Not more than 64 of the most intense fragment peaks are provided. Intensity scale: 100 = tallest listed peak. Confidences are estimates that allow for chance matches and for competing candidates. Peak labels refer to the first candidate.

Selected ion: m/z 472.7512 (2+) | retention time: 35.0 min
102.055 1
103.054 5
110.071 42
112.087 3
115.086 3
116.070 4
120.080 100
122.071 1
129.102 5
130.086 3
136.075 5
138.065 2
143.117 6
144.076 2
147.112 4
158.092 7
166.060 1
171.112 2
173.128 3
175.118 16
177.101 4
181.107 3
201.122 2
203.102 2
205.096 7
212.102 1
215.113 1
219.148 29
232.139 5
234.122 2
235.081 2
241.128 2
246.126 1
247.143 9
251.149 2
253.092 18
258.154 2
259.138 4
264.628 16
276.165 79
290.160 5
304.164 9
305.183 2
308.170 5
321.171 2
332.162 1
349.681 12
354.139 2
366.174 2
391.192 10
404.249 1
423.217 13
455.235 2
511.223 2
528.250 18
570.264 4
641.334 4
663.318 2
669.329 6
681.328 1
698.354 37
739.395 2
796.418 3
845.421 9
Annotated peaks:
- y1 +R, 175.12
- y2 +T, 276.17
- y3 +D, 391.19
- y4 +H, 528.25
- y4++, 264.63
- y5 +L, 641.33
- y5++, 321.17
- y6 +G, 698.35
- y6++, 349.68
- y7 +F, 845.42
- y7++, 423.22
- b2 +VF, 247.14
- b3 +G, 304.16
- b6 +LHD, 669.33
- y1-NH3, 158.09
- y2-H2O, 258.15
- y2-NH3, 259.14
- y4-NH3, 511.22
- y6-NH3, 681.33
- a2, 219.15
- int. GL-CO, 143.12
- int. GL, 171.11
- int. FG-CO, 177.10
- int. FG, 205.10
- int. LH, 251.15
- int. HD, 253.09
- int. GLH, 308.17
- int. HDT, 354.14
- int. LHD, 366.17
- int. FGLH, 455.24
- imm. H, 110.07
- imm. R-NH3, 112.09
- imm. F, 120.08
Ranking: {"VFGLHDTR": 0.99}
PTMs: none; Elemental formula: C42H65N13O12; Precursor mass error: +0.3 ppm; Share of listed intensity explained: 86%; Backbone bonds with an ion: 7 of 7; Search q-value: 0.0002; Order taken from the database: none

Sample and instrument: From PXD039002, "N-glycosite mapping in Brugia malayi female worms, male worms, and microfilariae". The specimen is from Brugia malayi. Conditions of this sample: material: microfilariae; time: microfilariae; treatment: PNGase F deglycosylation in 18O water; extract: total tryptic peptides (no enrichment). Protein cleavage by trypsin. Fragmentation was carried out by HCD, with Q Exactive as the instrument.